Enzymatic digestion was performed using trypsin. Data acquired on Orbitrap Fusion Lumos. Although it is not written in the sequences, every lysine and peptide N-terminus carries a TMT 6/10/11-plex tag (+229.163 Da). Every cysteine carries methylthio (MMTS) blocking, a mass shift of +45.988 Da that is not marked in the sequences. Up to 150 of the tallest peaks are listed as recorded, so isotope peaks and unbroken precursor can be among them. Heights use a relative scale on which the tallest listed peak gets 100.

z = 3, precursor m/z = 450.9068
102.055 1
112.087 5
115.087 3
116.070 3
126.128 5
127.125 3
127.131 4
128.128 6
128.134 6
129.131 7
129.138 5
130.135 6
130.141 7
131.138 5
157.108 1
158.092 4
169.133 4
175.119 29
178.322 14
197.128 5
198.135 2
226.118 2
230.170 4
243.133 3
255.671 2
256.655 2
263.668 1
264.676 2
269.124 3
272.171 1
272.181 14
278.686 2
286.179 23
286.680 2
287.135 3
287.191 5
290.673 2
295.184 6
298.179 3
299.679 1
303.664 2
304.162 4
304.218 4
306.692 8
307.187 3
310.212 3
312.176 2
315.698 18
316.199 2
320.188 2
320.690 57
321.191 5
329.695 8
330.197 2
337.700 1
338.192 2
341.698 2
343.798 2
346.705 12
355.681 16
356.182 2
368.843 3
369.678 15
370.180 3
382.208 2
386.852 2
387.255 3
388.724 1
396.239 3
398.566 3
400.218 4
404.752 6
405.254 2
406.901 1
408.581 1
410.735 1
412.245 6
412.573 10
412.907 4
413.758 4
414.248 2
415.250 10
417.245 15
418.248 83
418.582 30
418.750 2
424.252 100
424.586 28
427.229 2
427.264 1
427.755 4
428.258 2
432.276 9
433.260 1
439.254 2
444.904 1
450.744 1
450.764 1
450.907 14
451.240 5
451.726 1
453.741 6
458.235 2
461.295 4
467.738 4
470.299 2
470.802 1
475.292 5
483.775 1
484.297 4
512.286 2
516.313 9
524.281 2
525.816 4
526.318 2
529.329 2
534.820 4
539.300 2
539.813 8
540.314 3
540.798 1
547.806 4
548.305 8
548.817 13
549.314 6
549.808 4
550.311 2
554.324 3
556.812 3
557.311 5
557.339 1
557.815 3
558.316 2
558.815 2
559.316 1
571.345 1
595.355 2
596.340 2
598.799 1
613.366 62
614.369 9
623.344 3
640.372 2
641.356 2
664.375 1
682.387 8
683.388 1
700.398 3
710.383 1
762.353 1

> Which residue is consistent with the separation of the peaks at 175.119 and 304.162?
Gap: 129.043 | Match: glutamate (E) | Residue mass: 129.043

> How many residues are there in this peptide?
Length: 9 residues.

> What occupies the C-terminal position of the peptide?
Arginine, symbol R.

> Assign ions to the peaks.
102.06: imm(E)
112.09: imm(R-NH3)
126.13: reporter
127.13: reporter
127.13: reporter
128.13: reporter
128.13: reporter
129.13: reporter
129.14: reporter
130.14: reporter
130.14: reporter
131.14: reporter
157.11: y_1-H2O
158.09: y_1-NH3
169.13: int. PV-CO
175.12: y_1
197.13: int. PV
230.17: tag ion
243.13: int. LE
286.18: b_3++
286.68: b_3++ 13C
287.14: y_2-NH3
287.19: b_1
298.18: y_5-H2O++
304.16: y_2
307.19: y_5++
310.21: int. PVL
320.69: b_4-H3PO4++
321.19: b_4-H3PO4++ 13C
341.70: y_6-H3PO4++
369.68: b_4++
370.18: b_4++ 13C
387.26: a_2
400.22: y_3-NH3
415.25: b_2
417.25: y_3
418.25: precursor-H3PO4+++
418.58: precursor-H3PO4+++ 13C
439.25: int. PVLE
444.90: precursor-H2O+++
450.91: precursor+++
451.24: precursor+++ 13C
467.74: b_6++
475.29: b_7-H3PO4++
483.78: y_8-H3PO4++
516.31: y_4
524.28: b_7++
539.81: b_8-H3PO4++
540.31: b_8-H3PO4++ 13C
554.32: b_3-NH3
571.35: b_3
595.36: y_5-H2O
596.34: y_5-NH3
613.37: y_5
614.37: y_5 13C
640.37: b_4-H3PO4
682.39: y_6-H3PO4
683.39: y_6-H3PO4 13C
762.35: y_6-H2O

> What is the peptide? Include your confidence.
GQRS(ph)PVLER [secure]

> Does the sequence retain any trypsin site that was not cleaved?
1; cleavage was missed after R3.